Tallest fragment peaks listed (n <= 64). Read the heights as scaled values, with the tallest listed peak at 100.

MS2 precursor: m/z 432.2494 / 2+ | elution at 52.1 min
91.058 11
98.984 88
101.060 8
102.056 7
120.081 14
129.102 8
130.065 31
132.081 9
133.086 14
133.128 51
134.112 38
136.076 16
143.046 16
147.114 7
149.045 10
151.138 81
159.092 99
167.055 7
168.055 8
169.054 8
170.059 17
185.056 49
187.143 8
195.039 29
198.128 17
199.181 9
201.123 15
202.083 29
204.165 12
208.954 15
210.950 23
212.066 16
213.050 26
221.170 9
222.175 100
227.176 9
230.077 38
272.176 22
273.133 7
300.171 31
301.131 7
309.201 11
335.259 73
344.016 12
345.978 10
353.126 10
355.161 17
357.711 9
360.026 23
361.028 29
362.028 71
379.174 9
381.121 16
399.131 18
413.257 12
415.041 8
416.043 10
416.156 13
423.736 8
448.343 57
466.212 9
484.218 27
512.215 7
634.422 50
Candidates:
  DNWLLAK[+4.0251]: 99%
PTMs: a SILAC label on K7; Theoretical neutral mass: 862.4851 Da; Error: -0.9 ppm; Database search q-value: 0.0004; Protein match: THO complex subunit 2 (THOC2, Q8NI27); Residues: 961-967; Species: Homo sapiens; Order not fixed by the main ion series: D1-N2
Peaks accounted for:
133.128 y1-H2O
134.112 y1-NH3
151.138 y1
159.092 imm. W
199.181 internal LL-CO
202.083 a2
204.165 y2-H2O
212.066 b2-H2O
213.050 b2-NH3
222.175 y2
227.176 internal LL
230.077 b2
272.176 internal WL-CO
273.133 internal NW-CO
300.171 internal WL
301.131 internal NW
309.201 y5-NH3++
335.259 y3
399.131 b3-NH3
413.257 internal WLL
416.156 b3
423.736 precursor-NH3++
448.343 y4
512.215 b4-NH3
634.422 y5

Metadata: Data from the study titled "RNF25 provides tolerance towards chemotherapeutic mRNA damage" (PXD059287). In terms of species, the sample is from Homo sapiens. Sample details: strain: HAP1; material: cells; dose: 5 µM; time: 4 hours; extract: diGly (ubiquitin remnant) peptide enrichment. Protein cleavage by trypsin. Instrument and fragmentation method: Q Exactive Plus, HCD.